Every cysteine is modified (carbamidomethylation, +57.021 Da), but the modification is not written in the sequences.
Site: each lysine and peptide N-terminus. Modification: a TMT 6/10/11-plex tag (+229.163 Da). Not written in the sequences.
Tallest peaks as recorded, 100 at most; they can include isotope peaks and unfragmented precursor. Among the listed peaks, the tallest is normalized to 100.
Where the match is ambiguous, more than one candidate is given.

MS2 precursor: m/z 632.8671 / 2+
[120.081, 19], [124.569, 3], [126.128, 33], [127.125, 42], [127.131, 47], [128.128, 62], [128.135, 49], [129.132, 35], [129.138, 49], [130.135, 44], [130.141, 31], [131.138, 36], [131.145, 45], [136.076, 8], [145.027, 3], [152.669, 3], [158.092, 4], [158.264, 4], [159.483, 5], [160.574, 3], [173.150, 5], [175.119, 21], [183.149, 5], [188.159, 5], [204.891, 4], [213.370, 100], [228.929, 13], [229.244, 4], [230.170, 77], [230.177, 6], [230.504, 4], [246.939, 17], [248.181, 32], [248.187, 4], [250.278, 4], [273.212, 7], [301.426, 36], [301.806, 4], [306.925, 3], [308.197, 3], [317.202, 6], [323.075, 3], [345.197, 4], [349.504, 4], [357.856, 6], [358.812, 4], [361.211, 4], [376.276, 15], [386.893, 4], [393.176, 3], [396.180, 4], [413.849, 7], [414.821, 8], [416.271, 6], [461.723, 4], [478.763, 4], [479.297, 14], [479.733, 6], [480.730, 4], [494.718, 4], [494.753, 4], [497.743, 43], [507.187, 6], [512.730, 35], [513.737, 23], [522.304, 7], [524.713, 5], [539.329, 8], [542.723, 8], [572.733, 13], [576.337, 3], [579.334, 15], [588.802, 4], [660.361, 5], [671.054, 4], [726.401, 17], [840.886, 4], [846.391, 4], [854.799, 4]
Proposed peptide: SVYFPPIGR, 0.95
Modifications: only the fixed ones
Formula: C58[13C]4H94N13[15N]O14
Theoretical neutral mass: 1263.7178 Da
Error: +1.4 ppm
Intensity explained: 55%
Bond coverage: 5 of 8
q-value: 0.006
Taxon: Mus musculus
Marked peaks: 120.081 -> immonium F, 126.128 -> tag reporter, 127.125 -> tag reporter, 127.131 -> tag reporter, 128.128 -> tag reporter, 128.135 -> tag reporter, 129.132 -> tag reporter, 129.138 -> tag reporter, 130.135 -> tag reporter, 130.141 -> tag reporter, 131.138 -> tag reporter, 131.145 -> tag reporter, 136.076 -> immonium Y, 158.092 -> y1-NH3, 175.119 -> y1, 230.170 -> whole tag, 317.202 -> b1, 416.271 -> b2, 522.304 -> y5-NH3, 539.329 -> y5, 579.334 -> b3, 726.401 -> b4

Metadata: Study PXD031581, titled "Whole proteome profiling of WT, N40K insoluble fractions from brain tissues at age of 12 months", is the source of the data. Sample organism: Mus musculus. Sample details: run type: fraction series; material: hippocampus; time: 12 months of age; extract: RIPA-insoluble fraction (8 M urea, 2% SDS); tmt mix: wild type and N40K transgenic; fraction: 25. Proteins were subjected to digestion with trypsin. How were the spectra acquired? On Q Exactive HF, using HCD.